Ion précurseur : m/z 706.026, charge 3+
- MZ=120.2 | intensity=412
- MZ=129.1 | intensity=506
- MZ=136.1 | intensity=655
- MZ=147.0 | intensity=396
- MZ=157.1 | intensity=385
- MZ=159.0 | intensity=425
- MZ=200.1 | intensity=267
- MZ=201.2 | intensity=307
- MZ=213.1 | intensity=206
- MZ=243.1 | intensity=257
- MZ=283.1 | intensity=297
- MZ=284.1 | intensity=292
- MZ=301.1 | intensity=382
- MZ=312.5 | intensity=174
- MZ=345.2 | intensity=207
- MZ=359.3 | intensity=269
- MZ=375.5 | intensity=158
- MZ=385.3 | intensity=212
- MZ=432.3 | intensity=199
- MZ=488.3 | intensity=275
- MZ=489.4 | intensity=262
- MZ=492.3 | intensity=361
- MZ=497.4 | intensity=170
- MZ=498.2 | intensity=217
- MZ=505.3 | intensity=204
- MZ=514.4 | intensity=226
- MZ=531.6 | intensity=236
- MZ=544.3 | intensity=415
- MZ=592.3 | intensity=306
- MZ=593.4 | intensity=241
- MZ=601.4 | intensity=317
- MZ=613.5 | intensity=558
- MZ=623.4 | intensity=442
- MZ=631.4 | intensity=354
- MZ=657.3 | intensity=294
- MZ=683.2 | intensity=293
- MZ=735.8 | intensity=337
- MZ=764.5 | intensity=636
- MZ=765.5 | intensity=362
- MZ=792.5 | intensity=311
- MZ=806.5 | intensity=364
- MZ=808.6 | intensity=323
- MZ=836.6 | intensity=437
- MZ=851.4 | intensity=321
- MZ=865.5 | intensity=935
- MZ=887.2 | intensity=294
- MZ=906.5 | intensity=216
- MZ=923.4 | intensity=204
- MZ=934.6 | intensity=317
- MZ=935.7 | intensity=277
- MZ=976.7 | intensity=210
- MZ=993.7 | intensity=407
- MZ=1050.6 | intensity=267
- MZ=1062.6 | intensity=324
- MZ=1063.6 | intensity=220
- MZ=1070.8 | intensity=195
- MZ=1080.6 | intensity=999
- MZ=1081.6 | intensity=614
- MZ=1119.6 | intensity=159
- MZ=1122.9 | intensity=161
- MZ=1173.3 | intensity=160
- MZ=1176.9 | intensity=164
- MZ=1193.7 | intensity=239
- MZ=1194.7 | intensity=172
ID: NGETMSVGFLSQTYLEVIK [very strong, 99%]
Elemental formula: C94H150N22O31S; Calculated mass: 2115.0558 Da; Intensity explained: 42%; Bonds covered: 11 of 18; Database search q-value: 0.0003; Source protein: MORC family CW-type zinc finger protein 3 (Morc3, F7BJB9); Organism: Mus musculus; Neutral mass: 2115.056 Da
Annotation: y1 147.0 | y3 359.3 | y4 488.3 | y5 601.4 | y6 764.5 | y7 865.5 | y8 993.7 | y8++ 497.4 | y9 1080.6 | y10 1193.7 | y14++ 792.5 | b3 301.1 | b9 923.4 | y1-H2O 129.1 | y2-NH3 243.1 | b3-H2O 283.1 | immonium F 120.2 | immonium Y 136.1 | y6 isotope 765.5 | y9 isotope 1081.6 | y10 isotope 1194.7

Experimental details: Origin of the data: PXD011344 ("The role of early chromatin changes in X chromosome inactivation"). This one is from Mus musculus. Sample conditions: strain: TX1072 female embryonic stem cell line or derived clone; material: embryonic stem cell nuclear extract; extract: anti-FLAG immunoprecipitation, on-bead digest. Cleavage enzyme: trypsin. Run on Orbitrap Fusion, fragmented with HCD. Fragment masses are of low resolution, good to about 0.5 m/z.